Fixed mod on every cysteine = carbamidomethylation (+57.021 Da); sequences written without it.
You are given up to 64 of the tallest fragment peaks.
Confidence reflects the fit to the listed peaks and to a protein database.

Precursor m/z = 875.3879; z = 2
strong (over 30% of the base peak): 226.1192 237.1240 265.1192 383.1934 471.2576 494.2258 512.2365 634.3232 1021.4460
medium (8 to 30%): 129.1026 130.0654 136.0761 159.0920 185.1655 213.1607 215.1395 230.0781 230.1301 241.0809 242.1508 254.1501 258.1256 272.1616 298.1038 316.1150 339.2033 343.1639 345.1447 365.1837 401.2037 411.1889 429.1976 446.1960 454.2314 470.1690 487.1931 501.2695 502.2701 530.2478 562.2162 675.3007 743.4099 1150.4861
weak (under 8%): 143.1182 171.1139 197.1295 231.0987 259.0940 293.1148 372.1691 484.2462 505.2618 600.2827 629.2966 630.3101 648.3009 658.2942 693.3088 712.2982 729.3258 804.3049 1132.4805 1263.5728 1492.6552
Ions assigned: y5 (505.2618), y9 (1021.4460), y10 (1150.4861), y11 (1263.5728), y13 (1492.6552), b2 (258.1256), b3 (372.1691), b4 (487.1931), b5 (600.2827), b6 (729.3258), y1-H2O (129.1026), y10-H2O (1132.4805), b4-NH3 (470.1690), b6-NH3 (712.2982), a2 (230.1301), NDL internal (343.1639), W immonium (159.0920)
Call: WANDLEPMCQATDAK (0.90)
Mods: only the fixed ones
Calculated monoisotopic mass: 1748.7498 Da
Error: +6.5 ppm
Intensity explained: 24%
Backbone bonds with an ion: 6 of 14
Neutral mass: 1748.761 Da

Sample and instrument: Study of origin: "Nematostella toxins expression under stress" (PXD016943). Sample: Nematostella vectensis. The study asks how abiotic stress affects venom (toxin) production in the sea anemone Nematostella vectensis from populations along a latitudinal cline. For proteomics, female polyps from a Massachusetts and a North Carolina population were exposed to a combined stress (heat, salinity, UV) or kept at control conditions, and their proteomes were compared by label-free quantification, with control and stress samples run in pairs and technical triplicates. Sample details: material: whole polyps (3 females pooled); strain: North Carolina population; treatment: control (20 °C, normal conditions). Digestion enzyme: trypsin. These are HCD spectra acquired on Q Exactive.